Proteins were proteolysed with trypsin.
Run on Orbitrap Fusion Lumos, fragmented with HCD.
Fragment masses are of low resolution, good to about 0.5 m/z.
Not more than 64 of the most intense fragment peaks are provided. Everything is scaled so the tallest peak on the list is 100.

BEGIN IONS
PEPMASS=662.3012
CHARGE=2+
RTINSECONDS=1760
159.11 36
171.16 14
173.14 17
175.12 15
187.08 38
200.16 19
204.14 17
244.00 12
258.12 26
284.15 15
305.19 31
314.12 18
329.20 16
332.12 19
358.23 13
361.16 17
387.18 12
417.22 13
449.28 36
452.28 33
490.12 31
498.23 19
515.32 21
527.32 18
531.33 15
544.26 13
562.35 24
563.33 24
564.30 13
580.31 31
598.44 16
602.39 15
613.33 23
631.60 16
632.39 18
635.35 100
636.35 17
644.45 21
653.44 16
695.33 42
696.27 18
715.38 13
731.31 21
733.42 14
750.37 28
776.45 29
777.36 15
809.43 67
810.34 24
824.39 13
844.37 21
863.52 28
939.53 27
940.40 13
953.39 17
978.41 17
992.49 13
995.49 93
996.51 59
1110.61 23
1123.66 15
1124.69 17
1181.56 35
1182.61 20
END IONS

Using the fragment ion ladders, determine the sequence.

The precursor ion (m/z 662.3012, charge 2+) has a neutral mass of 1322.588 Da.

y ions, from the C-terminus, starting at water plus a proton (19.018):
y2 204.14: +185.12 = a mass that would fit A + N, or G + K/Q
y3 305.19: +101.05 = T
y4 452.28: +147.09 = F
y5 580.31: +128.03 = K/Q
y6 695.33: +115.02 = D
y7 809.43: +114.10 = N
y8 995.49: +186.06 = W
y(n) 1181.56: +186.07 = a mass that would fit W, or A + D, or E + G, or S + V
Step from the final y ion to the whole peptide (MH+): 142.04 = a mass that would fit A + A

b ions in order from the N-terminus, measured from a proton (1.007):
b(n) 200.16: +199.15 = a mass that would fit A + K/Q
b(n) 329.20: +129.04 = E
b(n) 515.32: +186.12 = W

Between the cleavages of b 200.16 and y 1181.56, by the precursor mass: 57.12 = G

The steps fix {142.04}GEWND(K/Q)FT{185.12}, where a mass stands for residues that they leave open.

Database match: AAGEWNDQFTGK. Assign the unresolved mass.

AA weighs 142.074, for the gap of 142.04.
GK weighs 185.116, for the gap of 185.12.
Its calculated mass is 1322.589 Da, and the precursor gives 1322.588.

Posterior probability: 0.99
Fragment assignments: 204.14 y2 +GK; 305.19 y3 +T; 452.28 y4 +F; 580.31 y5 +Q; 695.33 y6 +D; 809.43 y7 +N; 995.49 y8 +W; 1181.56 y10 +GE; 200.16 b3 +AAG; 329.20 b4 +E; 515.32 b5 +W; 562.35 y5-H2O; 978.41 y8-NH3; 844.37 a8; 498.23 y8(2+) or b5-NH3; 653.44 precursor-H2O(2+); 159.11 immonium W; 696.27 y6 13C; 810.34 y7 13C; 996.51 y8 13C; 1182.61 y10 13C